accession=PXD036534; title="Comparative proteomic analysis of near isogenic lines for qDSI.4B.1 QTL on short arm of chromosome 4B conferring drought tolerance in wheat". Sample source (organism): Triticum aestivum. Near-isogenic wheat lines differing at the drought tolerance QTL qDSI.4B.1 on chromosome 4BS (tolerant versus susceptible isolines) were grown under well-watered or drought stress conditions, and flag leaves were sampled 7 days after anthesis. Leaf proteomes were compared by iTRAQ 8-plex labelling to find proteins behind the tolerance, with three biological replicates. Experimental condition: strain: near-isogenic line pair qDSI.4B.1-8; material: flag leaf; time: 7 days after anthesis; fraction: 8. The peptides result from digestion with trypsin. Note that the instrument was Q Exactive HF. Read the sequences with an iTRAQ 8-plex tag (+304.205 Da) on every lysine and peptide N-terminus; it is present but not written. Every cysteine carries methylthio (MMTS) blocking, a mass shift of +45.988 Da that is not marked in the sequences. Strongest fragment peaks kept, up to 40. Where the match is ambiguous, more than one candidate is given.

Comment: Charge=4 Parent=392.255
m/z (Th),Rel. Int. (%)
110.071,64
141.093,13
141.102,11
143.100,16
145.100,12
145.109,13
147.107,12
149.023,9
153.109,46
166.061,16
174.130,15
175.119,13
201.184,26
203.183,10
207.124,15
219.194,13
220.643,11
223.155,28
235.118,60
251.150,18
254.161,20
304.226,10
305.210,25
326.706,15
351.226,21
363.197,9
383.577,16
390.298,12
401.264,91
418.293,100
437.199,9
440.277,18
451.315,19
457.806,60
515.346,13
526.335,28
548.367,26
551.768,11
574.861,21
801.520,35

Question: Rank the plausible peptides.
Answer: LPHIPRPK
Conf.: 0.90

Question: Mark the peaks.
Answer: {"110.071": "immonium H", "207.124": "internal PH-CO", "223.155": "internal HI-CO", "235.118": "internal PH", "251.150": "internal HI", "254.161": "internal PR", "305.210": "tag ion", "326.706": "b3²⁺", "351.226": "y6³⁺", "383.577": "y7³⁺", "390.298": "a1", "401.264": "y4²⁺", "418.293": "b1", "451.315": "y1", "457.806": "y5²⁺", "515.346": "b2", "526.335": "y6²⁺", "548.367": "y2", "574.861": "y7²⁺", "801.520": "y4"}

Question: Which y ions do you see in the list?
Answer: y1, y2, y4, y5, y6 and y7.

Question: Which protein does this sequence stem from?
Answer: Ribosomal protein (LOC606334, Q5I7L3), residues 54 to 61; number of other genes with the same peptide: 1.

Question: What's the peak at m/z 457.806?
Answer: It is y5²⁺ at m/z 457.806: the last 5 residues (IPRPK), charge 2+.

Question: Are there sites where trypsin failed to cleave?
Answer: There are none.